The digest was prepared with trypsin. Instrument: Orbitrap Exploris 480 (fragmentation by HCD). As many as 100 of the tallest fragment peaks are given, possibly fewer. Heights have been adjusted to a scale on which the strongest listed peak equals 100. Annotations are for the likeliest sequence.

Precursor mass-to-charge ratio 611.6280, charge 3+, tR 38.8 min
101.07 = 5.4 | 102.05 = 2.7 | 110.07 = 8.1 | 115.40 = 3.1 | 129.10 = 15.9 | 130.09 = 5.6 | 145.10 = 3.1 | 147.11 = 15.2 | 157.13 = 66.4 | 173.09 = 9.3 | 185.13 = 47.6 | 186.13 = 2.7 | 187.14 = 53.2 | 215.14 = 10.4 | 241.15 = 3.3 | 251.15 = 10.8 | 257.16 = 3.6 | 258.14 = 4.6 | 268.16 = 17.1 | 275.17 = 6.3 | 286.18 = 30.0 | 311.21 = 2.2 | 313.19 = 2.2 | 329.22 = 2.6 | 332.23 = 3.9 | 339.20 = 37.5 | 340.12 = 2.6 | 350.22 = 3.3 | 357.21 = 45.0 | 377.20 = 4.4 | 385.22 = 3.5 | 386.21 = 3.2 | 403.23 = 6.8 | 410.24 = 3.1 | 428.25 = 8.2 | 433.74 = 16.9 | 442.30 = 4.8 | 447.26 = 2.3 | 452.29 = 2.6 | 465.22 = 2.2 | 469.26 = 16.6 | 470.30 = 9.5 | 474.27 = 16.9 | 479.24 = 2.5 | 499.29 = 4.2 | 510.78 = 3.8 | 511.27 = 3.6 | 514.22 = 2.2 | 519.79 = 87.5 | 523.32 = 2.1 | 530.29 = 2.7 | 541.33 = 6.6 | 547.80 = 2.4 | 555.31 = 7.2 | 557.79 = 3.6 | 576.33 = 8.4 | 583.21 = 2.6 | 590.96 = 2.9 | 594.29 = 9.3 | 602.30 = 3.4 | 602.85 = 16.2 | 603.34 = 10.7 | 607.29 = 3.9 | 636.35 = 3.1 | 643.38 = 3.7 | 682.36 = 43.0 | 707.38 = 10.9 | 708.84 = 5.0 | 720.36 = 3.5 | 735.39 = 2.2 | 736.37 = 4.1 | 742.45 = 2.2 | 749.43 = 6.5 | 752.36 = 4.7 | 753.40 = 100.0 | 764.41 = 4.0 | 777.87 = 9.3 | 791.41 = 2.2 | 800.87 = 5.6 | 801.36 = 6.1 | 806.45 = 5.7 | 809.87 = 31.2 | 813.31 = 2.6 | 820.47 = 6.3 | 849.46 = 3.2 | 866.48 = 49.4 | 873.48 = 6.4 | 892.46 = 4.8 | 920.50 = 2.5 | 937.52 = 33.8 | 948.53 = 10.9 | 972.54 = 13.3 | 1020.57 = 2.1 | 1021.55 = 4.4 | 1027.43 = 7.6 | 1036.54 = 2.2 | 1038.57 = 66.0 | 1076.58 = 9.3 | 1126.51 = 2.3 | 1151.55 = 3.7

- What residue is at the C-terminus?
  The residue is lysine (K).

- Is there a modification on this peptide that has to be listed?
  Yes. Modification(s): oxidation on M12.

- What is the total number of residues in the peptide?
  The peptide is 16 residues long.

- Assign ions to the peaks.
  101.07 is Q immonium, 102.05 is E immonium, 110.07 is H immonium, 129.10 is y1-H2O, 130.09 is y1-NH3, 147.11 is y1, 187.14 is a2, 215.14 is b2, 332.23 is y3, 447.26 is y4, 514.22 is b9(2+), 530.29 is y5-CH4SO, 594.29 is y5, 643.38 is y6-CH4SO, 707.38 is y6, 708.84 is y12(2+), 742.45 is y7-CH4SO, 752.36 is y13(2+), 777.87 is y14-CH4SO(2+), 800.87 is y14-H2O(2+), 801.36 is y14-NH3(2+), 806.45 is y7, 809.87 is y14(2+), 1027.43 is b9, 1036.54 is y9, 1126.51 is b10, 1151.55 is y10

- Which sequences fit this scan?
  TIDSHQDTEVLM(+15.99)DGKK (0.99)

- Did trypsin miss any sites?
  1, C-terminal to K15.

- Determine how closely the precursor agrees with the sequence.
  Calculation gives m/z 611.6280, hence an error of 0.0 ppm.